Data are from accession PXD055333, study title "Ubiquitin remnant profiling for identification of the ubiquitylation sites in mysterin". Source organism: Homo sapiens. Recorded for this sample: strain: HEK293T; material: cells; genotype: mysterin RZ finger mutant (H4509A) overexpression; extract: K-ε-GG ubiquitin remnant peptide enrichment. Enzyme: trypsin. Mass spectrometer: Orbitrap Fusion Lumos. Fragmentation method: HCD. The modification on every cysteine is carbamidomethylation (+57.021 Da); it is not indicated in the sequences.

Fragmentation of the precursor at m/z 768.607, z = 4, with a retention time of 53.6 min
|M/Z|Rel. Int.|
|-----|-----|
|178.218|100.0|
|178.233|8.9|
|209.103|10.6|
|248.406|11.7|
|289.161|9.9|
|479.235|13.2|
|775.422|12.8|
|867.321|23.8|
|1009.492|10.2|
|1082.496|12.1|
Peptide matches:
1. AHAAQVTCVAASPHK[GG]DSVFLSCSEDNR - 60%
2. something else - 40%
Precursor neutral mass: 3070.399 Da
Annotated peaks:
209.103  b2
289.161  y2
479.235  b5
867.321  y7
1009.492  b10